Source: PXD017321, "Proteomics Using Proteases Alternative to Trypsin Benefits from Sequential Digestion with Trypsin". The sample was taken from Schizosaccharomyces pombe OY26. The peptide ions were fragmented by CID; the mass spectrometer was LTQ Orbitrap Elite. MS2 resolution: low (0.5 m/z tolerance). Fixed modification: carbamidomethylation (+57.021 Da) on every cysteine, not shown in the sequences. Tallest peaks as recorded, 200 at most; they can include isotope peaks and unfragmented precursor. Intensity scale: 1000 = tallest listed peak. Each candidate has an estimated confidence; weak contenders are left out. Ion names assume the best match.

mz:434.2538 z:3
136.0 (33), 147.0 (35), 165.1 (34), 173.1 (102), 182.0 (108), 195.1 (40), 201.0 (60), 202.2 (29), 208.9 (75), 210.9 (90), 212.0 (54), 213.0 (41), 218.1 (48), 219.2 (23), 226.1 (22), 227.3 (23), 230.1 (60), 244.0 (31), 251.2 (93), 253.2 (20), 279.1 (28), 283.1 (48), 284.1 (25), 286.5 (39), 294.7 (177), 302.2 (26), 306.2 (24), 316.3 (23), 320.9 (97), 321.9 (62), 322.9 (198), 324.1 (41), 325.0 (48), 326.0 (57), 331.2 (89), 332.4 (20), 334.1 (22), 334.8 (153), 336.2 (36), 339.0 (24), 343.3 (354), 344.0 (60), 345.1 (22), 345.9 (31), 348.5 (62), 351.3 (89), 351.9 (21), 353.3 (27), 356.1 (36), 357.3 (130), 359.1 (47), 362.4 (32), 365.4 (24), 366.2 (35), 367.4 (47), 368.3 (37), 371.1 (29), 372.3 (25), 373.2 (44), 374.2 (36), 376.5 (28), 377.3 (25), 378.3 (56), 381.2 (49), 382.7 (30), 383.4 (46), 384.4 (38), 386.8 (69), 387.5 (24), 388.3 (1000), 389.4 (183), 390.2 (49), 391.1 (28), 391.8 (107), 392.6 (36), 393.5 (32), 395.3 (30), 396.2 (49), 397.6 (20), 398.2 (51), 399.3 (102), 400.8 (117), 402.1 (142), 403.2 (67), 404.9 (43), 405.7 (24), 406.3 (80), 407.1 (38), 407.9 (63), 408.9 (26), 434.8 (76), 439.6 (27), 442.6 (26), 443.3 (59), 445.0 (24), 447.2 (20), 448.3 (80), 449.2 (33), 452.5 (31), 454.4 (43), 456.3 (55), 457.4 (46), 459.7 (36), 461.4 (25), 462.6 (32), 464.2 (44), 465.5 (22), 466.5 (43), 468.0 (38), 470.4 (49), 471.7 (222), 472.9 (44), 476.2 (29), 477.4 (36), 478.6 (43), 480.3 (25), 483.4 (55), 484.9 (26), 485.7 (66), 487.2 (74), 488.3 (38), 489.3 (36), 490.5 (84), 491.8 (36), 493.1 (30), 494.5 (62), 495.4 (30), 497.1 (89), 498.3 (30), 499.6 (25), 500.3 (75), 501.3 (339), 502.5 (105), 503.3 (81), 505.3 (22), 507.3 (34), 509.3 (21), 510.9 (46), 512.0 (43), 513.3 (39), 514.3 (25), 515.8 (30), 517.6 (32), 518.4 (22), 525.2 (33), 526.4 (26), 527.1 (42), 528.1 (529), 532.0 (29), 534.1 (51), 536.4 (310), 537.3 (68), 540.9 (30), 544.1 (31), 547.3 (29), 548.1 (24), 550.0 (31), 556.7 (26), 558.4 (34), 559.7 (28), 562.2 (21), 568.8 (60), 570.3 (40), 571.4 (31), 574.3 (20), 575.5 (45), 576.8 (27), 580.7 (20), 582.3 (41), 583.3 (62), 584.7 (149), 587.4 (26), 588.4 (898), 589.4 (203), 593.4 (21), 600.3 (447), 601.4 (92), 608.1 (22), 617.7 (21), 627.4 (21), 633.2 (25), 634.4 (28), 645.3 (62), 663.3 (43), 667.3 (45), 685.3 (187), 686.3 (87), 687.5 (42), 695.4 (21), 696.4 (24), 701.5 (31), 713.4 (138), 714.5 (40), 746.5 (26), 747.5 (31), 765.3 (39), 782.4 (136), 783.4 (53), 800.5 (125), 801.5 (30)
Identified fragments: y4+ (388.3) | y5+ (501.3) | y5++ (251.2) | y6+ (588.4) | y6++ (294.7) | y7+ (701.5) | y7++ (351.3) | y10++ (536.4) | b4+ (487.2) | b5+ (600.3) | b6+ (713.4) | b6++ (357.3) | b7+ (800.5) | b7++ (400.8) | b7-H2O+ (782.4) | b7-H2O++ (391.8) | b8-H2O++ (448.3) | y3+ or a3+ (331.2) | y4+ isotope (389.4) | y5+ isotope (502.5) | y6+ isotope (589.4) | b5+ isotope (601.4) | b6+ isotope (714.5) | b7+ isotope (801.5)
Best hit: DNEKLISIGIAK
Assignment confidence: almost certain, 99%
Other contenders: none close
Modified residues: none
Formula: C57H101N15O19
Precursor error: -0.2 ppm
Bond coverage: 6 of 11
Organism: Schizosaccharomyces pombe
Residues the ladder does not order: D1-N2, E3-K4, G9-K12